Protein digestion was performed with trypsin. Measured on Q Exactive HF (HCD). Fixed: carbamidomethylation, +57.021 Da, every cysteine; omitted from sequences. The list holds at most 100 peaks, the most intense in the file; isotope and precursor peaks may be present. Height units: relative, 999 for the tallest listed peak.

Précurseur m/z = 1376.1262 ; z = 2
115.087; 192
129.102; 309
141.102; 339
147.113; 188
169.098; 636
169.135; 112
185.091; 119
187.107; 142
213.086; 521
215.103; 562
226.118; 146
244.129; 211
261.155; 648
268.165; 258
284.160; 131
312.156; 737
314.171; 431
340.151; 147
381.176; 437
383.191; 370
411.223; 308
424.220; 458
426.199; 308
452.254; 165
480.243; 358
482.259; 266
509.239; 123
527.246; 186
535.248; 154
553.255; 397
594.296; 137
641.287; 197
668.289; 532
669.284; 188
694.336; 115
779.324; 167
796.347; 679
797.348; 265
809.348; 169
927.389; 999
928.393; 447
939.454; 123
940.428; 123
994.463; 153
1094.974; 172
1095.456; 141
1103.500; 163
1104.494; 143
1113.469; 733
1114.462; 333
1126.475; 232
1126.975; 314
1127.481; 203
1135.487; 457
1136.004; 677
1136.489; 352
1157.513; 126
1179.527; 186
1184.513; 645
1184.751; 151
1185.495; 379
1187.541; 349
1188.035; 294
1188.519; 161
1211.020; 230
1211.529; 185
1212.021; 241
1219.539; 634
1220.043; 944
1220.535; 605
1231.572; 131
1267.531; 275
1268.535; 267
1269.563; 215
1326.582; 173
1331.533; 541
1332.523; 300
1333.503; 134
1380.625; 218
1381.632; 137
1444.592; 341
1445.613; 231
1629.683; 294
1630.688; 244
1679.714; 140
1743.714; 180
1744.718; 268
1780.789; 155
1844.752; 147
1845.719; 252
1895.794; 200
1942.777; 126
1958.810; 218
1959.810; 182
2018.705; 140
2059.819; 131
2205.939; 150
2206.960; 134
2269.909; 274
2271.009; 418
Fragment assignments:
129.102  y1-H2O
141.102  int PA-CO
147.113  y1
169.098  int PA
185.091  int PD-CO
187.107  a2
213.086  int PD
215.103  b2
244.129  y2-NH3
261.155  y2
268.165  int VPA
312.156  int DVP
314.171  b3
381.176  int PAPD
383.191  int DVPA
411.223  b4
424.220  y3
426.199  int PDVN
480.243  int PAPDV
482.259  b5
527.246  int PDVNT
535.248  y4-H2O
553.255  y4
641.287  int PDVNTN
668.289  y5
694.336  b7
779.324  y6-NH3
796.347  y6
797.348  y6 iso1
927.389  y7
928.393  y7 iso1
1095.456  y8-H2O
1103.500  y19-CH4SO++
1113.469  y8
1126.475  y19-H2O++
1126.975  y19-H2O++ iso1
1127.481  y19-H2O++ iso2
1135.487  y19++
1184.513  y9
1187.541  y21-CH4SO++
1188.035  y21-CH4SO++ iso1
1211.020  y21-NH3++
1211.529  y21-NH3++ iso1
1212.021  y21-NH3++ iso2
1219.539  y21++
1220.043  y21++ iso1
1220.535  y21++ iso2
1267.531  y10-CH4SO
1268.535  y10-CH4SO iso1
1326.582  y23++
1331.533  y10
1380.625  y11-CH4SO
1381.632  y11-CH4SO iso1
1444.592  y11
1629.683  y13
1630.688  y13 iso1
1743.714  y14
1744.718  y14 iso1
1780.789  y15-CH4SO
1958.810  y16
1959.810  y16 iso1
Ranked matches:
#1 VDVPAPDVNTNGQIM(ox)AWMQDEYNK [0.99]
Modifications: oxidation on M15
Theoretical neutral mass: 2750.2316 Da
Precursor mass error: +2.3 ppm
Explained intensity: 74%